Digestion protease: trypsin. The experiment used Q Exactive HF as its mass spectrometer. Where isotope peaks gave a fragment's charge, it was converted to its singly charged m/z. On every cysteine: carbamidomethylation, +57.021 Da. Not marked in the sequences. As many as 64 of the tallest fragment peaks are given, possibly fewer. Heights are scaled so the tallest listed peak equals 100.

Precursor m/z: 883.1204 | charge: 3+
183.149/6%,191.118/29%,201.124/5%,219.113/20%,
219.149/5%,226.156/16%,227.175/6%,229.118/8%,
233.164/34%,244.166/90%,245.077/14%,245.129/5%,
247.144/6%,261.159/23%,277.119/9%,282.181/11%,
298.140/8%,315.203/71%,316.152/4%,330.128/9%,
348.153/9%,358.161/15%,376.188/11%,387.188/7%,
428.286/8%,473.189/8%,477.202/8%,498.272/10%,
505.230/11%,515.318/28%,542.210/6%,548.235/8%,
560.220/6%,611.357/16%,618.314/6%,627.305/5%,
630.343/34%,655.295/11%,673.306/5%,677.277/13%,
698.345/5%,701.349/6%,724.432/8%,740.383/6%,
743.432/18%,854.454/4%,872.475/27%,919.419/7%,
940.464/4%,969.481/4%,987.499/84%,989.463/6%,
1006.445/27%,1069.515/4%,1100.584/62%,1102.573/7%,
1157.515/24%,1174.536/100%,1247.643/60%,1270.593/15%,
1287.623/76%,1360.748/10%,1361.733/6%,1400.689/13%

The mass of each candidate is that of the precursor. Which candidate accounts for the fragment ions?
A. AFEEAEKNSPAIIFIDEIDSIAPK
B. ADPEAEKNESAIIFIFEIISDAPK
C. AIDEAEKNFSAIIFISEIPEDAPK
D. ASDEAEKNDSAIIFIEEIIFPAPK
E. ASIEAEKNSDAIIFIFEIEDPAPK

A, peptide AFEEAEKNSPAIIFIDEIDSIAPK. Matched ions (b and y): 21 for A, 5 for B, 2 for C, 2 for D and 2 for E.

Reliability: secure, 99%
Fragment ions: 244.166 is y2; 315.203 is y3; 428.286 is y4; 515.318 is y5; 630.343 is y6; 743.432 is y7; 872.475 is y8; 987.499 is y9; 1100.584 is y10; 1247.643 is y11; 1360.748 is y12; 219.113 is b2; 348.153 is b3; 477.202 is b4; 548.235 is b5; 677.277 is b6; 919.419 is b8; 1006.445 is b9; 1174.536 is b11; 1287.623 is b12; 1400.689 is b13; 226.156 is y2-18; 854.454 is y8-18; 969.481 is y9-18; 1157.515 is b11-17; 1270.593 is b12-17; 191.118 is a2; 201.124 is internal SI; 227.175 is internal II; 229.118 is internal ID; 233.164 is internal IF-28; 245.077 is internal DE; 261.159 is internal IF; 277.119 is internal FE; 282.181 is internal PAI; 298.140 is internal IDS-18; 316.152 is internal IDS; 330.128 is internal EEA; 358.161 is internal IDE; 376.188 is internal FID; 387.188 is internal DSIA; 473.189 is internal DEID; 505.230 is internal FIDE